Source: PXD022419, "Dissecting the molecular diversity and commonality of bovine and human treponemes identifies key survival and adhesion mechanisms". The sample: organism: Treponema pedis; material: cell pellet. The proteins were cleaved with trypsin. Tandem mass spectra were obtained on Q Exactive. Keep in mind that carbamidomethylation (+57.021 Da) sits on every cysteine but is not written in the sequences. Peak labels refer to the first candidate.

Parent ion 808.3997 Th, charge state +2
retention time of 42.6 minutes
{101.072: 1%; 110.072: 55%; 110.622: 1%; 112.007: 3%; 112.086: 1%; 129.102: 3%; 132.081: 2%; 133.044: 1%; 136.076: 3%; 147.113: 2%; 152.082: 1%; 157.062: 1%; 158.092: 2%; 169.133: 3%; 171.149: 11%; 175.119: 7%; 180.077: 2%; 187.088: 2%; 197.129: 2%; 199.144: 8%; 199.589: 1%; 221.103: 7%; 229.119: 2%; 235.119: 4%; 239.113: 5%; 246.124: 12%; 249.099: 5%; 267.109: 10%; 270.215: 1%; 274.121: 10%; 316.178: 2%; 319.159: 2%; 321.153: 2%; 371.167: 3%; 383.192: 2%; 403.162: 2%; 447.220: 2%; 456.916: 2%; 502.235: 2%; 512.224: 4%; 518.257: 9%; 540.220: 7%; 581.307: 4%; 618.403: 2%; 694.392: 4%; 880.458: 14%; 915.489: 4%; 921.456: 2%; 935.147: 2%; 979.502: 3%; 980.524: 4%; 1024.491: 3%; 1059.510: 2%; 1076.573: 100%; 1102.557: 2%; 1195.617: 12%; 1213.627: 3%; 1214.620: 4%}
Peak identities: y1 +R 175.119, y5 581.307, y6 +I 694.392, y8 +GE 880.458, y9 +V 979.502, y10 +P 1076.573, y11 +H 1213.627, b2 +SW 274.121, b3 +E 403.162, b4 +H 540.220, b9 2+ 518.257, y1-NH3 158.092, y2-NH3 321.153, y11-H2O 1195.617, a2 246.124, a4 512.224, internal PV-CO 169.133, internal PV 197.129, internal HP 235.119, internal EH-CO 239.113, internal EH-H2O 249.099, internal EH 267.109, internal PVGE 383.192, immonium H 110.072, immonium R-NH3 112.086, immonium Y 136.076, y11 isotope 1214.620
Candidate: SWEHPVGEIGVSYR (0.99)
Molecular formula: C73H106N20O22; Precursor mass error: +3.6 ppm; Matched intensity: 78%; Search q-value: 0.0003; From protein: Ferredoxin like protein (TPE_1240, S5ZU79)